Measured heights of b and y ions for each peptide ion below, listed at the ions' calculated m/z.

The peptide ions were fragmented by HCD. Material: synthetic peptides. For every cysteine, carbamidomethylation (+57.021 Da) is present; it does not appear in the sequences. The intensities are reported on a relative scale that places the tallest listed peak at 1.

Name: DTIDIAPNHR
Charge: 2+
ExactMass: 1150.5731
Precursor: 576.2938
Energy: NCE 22
mz: [175.1190,217.0819,330.1660,354.2010,411.7145,426.2208,445.1929,468.2565,518.7803,523.2736,558.2770,594.3107,629.3141,707.3947,822.4217,935.5057,977.4687]
y: [0.050,0.200,0.090,0.060,0.150,0.020,0.590,0.440,0.110,0.870,0.250,1.000,0.160,0.330,0.610,0.100,0.020]
ann: ["y1","b2","b3","y6(2+)","y7(2+)","y3","b4","y8(2+)","y9(2+)","y4","b5","y5","b6","y6","y7","y8","b9"]

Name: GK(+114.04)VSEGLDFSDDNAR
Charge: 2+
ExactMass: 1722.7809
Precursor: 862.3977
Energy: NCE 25
mz: [175.1190,246.1561,300.1666,360.1990,399.2350,475.2259,486.2671,590.2529,615.3097,672.3311,677.2849,712.8181,785.4152,824.3533,833.8870,900.4421,939.3802,1047.5105,1052.4644,1109.4858,1238.5284,1249.5696,1325.5604,1424.6288]
y: [0.040,0.020,0.320,0.110,0.520,0.120,0.120,0.070,0.240,0.040,0.240,0.060,0.180,0.310,0.140,0.110,0.460,0.110,0.130,0.700,0.270,0.040,1.000,0.570]
ann: ["y1","y2","b2","y3","b3","y4","b4","y5","b5","b6","y6","y13(2+)","b7","y7","y14(2+)","b8","y8","b9","y9","y10","y11","b11","y12","y13"]

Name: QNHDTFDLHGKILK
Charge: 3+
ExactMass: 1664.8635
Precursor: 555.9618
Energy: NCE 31
mz: [147.1128,187.1441,243.1088,260.1969,348.2318,373.2809,380.1677,404.7738,429.6725,462.2873,495.1946,501.3759,535.8215,554.7440,558.3973,586.3453,596.2423,643.8588,647.3022,695.4563,712.3882,760.3862,769.4097,808.5403,858.3376,923.5673,971.4218,1070.6357,1165.5021,1171.6833,1286.7103]
y: [0.590,0.060,0.090,0.210,0.690,0.080,0.080,1.000,0.020,0.040,0.020,0.040,0.060,0.030,0.720,0.130,0.030,0.190,0.030,0.290,0.280,0.080,0.060,0.050,0.100,0.050,0.060,0.020,0.010,0.030,0.020]
ann: ["y1","y3(2+)","b2","y2","y6(2+)","y3","b3","y7(2+)","b7(2+)","y8(2+)","b4","y4","y9(2+)","b9(2+)","y5","y10(2+)","b5","y11(2+)","b11(2+)","y6","y12(2+)","b13(2+)","y13(2+)","y7","b7","y8","b8","y9","b10","y10","y11"]

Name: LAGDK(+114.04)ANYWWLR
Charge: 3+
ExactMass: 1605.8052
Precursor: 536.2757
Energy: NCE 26
mz: [175.1190,185.1284,237.6448,242.1499,288.2030,330.6844,392.7010,412.2161,469.2376,474.2823,567.2723,625.8251,660.3616,670.3519,683.3386,711.8493,747.3679,784.3948,823.4250,937.4679,947.4581,1008.5050]
y: [0.180,0.400,0.020,0.040,0.200,0.090,0.040,0.110,0.070,0.910,0.060,0.140,0.740,0.080,0.140,0.740,1.000,0.150,0.240,0.140,0.170,0.140]
ann: ["y1","b2","y3(2+)","b3","y2","y4(2+)","b7(2+)","y5(2+)","y6(2+)","y3","b9(2+)","y8(2+)","y4","b6","y9(2+)","y10(2+)","y11(2+)","b7","y5","y6","b8","y7"]

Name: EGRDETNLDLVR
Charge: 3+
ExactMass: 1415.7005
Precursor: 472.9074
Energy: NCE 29
mz: [175.1190,194.1394,274.1874,308.1949,343.1725,344.6485,387.2714,401.6699,458.1994,502.2984,587.2420,615.3824,644.3362,688.2897,729.4254,802.3326,1030.4436]
y: [0.160,0.020,0.230,0.030,0.010,0.010,0.680,0.030,0.060,1.000,0.080,0.290,0.010,0.090,0.100,0.290,0.010]
ann: ["y1","y3(2+)","y2","y5(2+)","b3","b6(2+)","y3","b7(2+)","b4","y4","b5","y5","y11(2+)","b6","y6","b7","b9"]

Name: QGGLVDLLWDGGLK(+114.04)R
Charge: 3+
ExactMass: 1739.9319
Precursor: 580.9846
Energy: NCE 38
mz: [175.1190,186.0873,243.1088,265.6741,294.1848,356.1928,417.2568,455.2613,473.2487,530.3409,570.2882,587.3624,644.3839,683.3723,759.4108,778.4332,796.4564,945.4901,1058.5741]
y: [0.180,0.030,0.050,0.020,0.040,0.080,0.100,0.040,0.020,0.070,0.120,0.140,0.980,0.110,1.000,0.090,0.020,0.610,0.080]
ann: ["y1","b2","b3","y3(2+)","y4(2+)","b4","y2","b5","y7(2+)","y3","b6","y4","y5","b7","y6","y13(2+)","b8","y7","y8"]

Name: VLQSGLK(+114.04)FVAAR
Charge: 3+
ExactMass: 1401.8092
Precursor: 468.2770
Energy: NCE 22
mz: [175.1190,208.6344,213.1598,246.1561,282.1686,317.1932,341.2183,403.2376,416.2616,420.7505,428.2504,459.7796,485.2718,488.2903,494.2847,531.8063,543.8190,563.3300,595.8356,598.3559,652.3777,805.4679,840.4938,975.5734,987.5622,1062.6055]
y: [0.060,0.040,0.440,0.090,0.090,0.570,0.130,0.310,0.450,0.090,0.040,0.060,0.060,0.130,0.050,0.490,0.030,0.770,1.000,0.150,0.640,0.080,0.070,0.040,0.070,0.050]
ann: ["y1","y4(2+)","b2","y2","y5(2+)","y3","b3","y6(2+)","y4","b7(2+)","b4","y7(2+)","b5","y8(2+)","b8(2+)","y9(2+)","b9(2+)","y5","y10(2+)","b6","y11(2+)","y6","b7","y8","b8","y9"]

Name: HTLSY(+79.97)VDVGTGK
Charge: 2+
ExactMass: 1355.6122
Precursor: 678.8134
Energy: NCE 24
mz: [147.1128,204.1343,239.1139,305.1819,352.1979,362.2034,461.2718,576.2988,610.2839,896.3550,995.4234,1005.4289,1052.4448,1118.5129,1153.4926,1210.5140,1219.5607]
y: [0.090,0.230,0.730,0.070,0.150,0.310,0.730,0.060,0.140,0.520,0.270,0.410,0.050,1.000,0.090,0.060,0.390]
ann: ["y1","y2","b2","y3","b3","y4","y5","y6","y11(2+)","b7","b8","y9","b9","y10","b10","b11","y11"]

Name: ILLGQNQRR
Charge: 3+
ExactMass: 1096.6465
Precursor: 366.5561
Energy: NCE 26
mz: [175.1190,227.1754,379.7044,436.2465,492.7885]
y: [0.030,0.050,0.140,1.000,0.550]
ann: ["y1","b2","y6(2+)","y7(2+)","y8(2+)"]

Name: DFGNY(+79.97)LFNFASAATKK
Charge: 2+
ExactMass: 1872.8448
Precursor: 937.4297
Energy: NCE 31
mz: [147.1128,263.1026,275.2078,320.1241,376.2554,434.1670,447.2926,518.3297,605.3617,676.3988,677.1967,720.8498,777.8713,790.2808,806.3820,823.4672,879.9162,937.5101,1084.5786,1197.6626,1440.6923]
y: [0.110,0.280,0.180,0.180,0.340,0.180,0.240,0.210,0.540,0.570,0.600,0.050,0.060,0.190,0.430,0.440,0.130,0.900,1.000,0.580,0.150]
ann: ["y1","b2","y2","b3","y3","b4","y4","y5","y6","y7","b5","y12(2+)","y13(2+)","b6","y14(2+)","y8","y15(2+)","y9","y10","y11","y12"]

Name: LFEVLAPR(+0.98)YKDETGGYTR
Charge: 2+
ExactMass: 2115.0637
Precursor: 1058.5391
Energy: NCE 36
mz: [175.1190,261.1598,276.1666,390.2024,439.2299,489.2708,496.2514,513.7462,553.2729,595.2778,602.3548,654.3206,673.3920,673.8204,722.3468,757.8654,783.3632,898.3901,1026.4851,1189.5483,1443.6863,1514.7234,1627.8075]
y: [0.080,0.770,0.020,1.000,0.010,0.380,0.040,0.010,0.080,0.050,0.060,0.210,0.010,0.010,0.170,0.060,0.480,0.290,0.280,0.510,0.160,0.060,0.010]
ann: ["y1","b2","y2","b3","y3","b4","y4","y9(2+)","y5","y10(2+)","b5","y6","b6","y11(2+)","y12(2+)","y13(2+)","y7","y8","y9","y10","y12","y13","y14"]

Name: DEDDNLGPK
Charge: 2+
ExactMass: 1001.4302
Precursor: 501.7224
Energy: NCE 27
mz: [147.1128,244.1656,245.0768,301.1870,360.1038,414.2711,528.3140,643.3409,758.3679,887.4105]
y: [0.030,0.110,0.310,0.220,0.040,0.040,0.070,0.180,1.000,0.020]
ann: ["y1","y2","b2","y3","b3","y4","y5","y6","y7","y8"]

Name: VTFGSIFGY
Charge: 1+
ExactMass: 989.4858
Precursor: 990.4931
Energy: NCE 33
mz: [182.0812,201.1234,239.1026,348.1918,386.1711,405.2133,492.2453,605.3293,790.3770]
y: [0.172,0.724,0.207,0.172,0.672,1.000,0.621,0.276,0.138]
ann: ["y1","b2","y2","b3","y3","b4","b5","b6","y7"]

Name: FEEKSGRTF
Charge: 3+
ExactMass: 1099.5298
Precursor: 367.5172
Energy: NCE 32
mz: [166.0863,267.1339,348.1954,423.2350,468.2327,477.2380,480.2565,567.2885,695.3835,824.4261]
y: [0.100,0.040,0.070,0.040,0.170,0.020,0.310,1.000,0.220,0.030]
ann: ["y1","y2","y6(2+)","y3","b8(2+)","y8(2+)","y4","y5","y6","y7"]